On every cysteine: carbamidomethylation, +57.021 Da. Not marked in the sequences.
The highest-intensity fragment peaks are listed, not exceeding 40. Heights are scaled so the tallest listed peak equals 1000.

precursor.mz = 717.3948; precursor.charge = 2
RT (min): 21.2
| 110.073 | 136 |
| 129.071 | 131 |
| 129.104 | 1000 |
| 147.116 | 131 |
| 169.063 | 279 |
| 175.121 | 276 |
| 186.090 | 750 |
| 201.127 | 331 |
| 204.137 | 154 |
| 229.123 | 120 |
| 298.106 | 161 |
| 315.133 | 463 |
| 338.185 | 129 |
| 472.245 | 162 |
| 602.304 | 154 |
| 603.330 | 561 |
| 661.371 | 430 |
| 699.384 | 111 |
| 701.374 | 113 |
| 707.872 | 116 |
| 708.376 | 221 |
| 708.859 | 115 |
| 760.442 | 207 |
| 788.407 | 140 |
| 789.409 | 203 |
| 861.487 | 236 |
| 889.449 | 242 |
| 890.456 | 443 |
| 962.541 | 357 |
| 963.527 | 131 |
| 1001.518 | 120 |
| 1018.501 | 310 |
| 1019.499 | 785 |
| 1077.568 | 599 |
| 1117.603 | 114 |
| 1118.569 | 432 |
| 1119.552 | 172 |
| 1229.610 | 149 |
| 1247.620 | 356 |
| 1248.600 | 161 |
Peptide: DIKDTTVGTLSQR [very strong, 99%]
Modified residues: none | Elemental formula: C59H104N18O23 | Calculated mass: 1432.7522 Da | Error: +15.9 ppm | Cleavages seen: 7 of 12 | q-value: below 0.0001 | Organism: Homo sapiens | Neutral mass: 1432.775 Da | Order not shown by the fragments: D1-I2, G8-Q12
Identified fragments: 175.121 y1+ | 201.127 a2+ | 229.123 b2+ | 472.245 b4+ | 603.330 y11++ | 661.371 y6+ | 708.376 parent-H2O++ | 760.442 y7+ | 861.487 y8+ | 962.541 y9+ | 1077.568 y10+
Probably mixed in: GQEVETSVTYYR/2 at m/z 716.35, with 186.090 b2+ | 315.133 b3+ | 338.185 y2+ | 602.304 y4+ | 701.374 y5+ | 788.407 y6+ | 889.449 y7+ | 1018.501 y8+

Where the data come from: The specimen is from Homo sapiens. Experimental condition: strain: HK-2; material: cells; treatment: sodium oxalate. The digest was prepared with trypsin. Spectra were recorded on Q Exactive using HCD fragmentation.